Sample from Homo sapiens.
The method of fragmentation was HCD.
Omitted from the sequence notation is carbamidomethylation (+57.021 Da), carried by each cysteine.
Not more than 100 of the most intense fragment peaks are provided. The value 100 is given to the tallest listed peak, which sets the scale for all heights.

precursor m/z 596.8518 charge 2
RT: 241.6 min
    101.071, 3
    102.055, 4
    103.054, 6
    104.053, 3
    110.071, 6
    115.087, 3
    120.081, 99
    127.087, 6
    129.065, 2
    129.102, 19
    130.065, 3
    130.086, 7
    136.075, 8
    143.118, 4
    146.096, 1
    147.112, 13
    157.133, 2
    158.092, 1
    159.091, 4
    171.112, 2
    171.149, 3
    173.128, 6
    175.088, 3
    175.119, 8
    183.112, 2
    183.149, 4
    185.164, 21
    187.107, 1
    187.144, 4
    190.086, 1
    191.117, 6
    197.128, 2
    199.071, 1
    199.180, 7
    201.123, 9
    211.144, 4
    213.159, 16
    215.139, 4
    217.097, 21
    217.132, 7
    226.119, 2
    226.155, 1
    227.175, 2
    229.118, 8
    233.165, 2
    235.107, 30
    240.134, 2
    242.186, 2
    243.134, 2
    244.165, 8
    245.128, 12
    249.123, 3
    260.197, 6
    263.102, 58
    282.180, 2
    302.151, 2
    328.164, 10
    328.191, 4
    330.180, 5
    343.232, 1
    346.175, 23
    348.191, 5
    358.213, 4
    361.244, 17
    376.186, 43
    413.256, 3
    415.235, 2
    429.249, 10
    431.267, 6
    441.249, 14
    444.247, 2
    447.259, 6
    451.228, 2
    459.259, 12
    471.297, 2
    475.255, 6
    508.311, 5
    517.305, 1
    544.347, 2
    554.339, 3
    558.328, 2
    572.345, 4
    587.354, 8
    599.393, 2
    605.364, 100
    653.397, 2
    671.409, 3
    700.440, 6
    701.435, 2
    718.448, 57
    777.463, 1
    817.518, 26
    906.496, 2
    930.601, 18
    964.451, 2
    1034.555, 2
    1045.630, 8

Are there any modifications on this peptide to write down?
No modifications to list.

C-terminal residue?
Lysine (K).

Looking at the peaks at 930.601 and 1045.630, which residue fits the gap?
Subtraction gives 115.029, which matches the residue mass of aspartate (D) (115.027).

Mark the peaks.
ion	m/z
y1	147.112
y2	260.197
y3	361.244
y4	508.311
y5	605.364
y6	718.448
y7	817.518
y8	930.601
y9	1045.630
b2	263.102
b3	376.186
b4	475.255
y1-H2O	129.102
y1-NH3	130.086
y2-H2O	242.186
y3-H2O	343.232
y5-H2O	587.354
y6-H2O	700.440
a2	235.107
a3	348.191
a4	447.259
IP-CO internal	183.149
LV-CO internal	185.164
TI-CO internal	187.144
TI-H2O internal	197.128
DL-CO internal	201.123
IP internal	211.144
LV internal	213.159
TI internal	215.139
PF-CO internal	217.132
DL internal	229.118
PF internal	245.128
FT internal	249.123
PFT-H2O internal	328.164
PFT internal	346.175
IPF internal	358.213
IPFT internal	459.259
imm. F	120.081

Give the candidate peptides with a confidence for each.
{"FDLVIPFTIK": "firm, 99%"}

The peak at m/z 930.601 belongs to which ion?
m/z 930.601: y8, the last 8 residues (LVIPFTIK), charge 1+.

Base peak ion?
The ion y5 accounts for m/z 605.364: the last 5 residues (PFTIK), charge 1+.